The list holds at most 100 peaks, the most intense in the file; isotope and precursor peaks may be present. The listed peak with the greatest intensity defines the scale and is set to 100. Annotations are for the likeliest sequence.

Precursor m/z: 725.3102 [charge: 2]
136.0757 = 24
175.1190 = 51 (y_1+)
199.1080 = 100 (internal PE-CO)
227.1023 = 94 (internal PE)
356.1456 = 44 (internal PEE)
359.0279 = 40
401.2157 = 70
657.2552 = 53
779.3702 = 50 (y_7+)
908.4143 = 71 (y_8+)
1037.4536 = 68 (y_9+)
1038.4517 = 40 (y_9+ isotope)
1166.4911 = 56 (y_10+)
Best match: DAPEEEAMESSVR (0.90)
Mass error: -2.1 ppm | Intensity explained: 76% | Neutral mass: 1448.606 Da | Order not shown by the fragments: D1-P3, A7-V12

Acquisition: The biological source of the sample is Rattus norvegicus. Sample conditions: method: nanoLC-MS/MS, data-dependent acquisition, label-free. Cleavage enzyme: trypsin.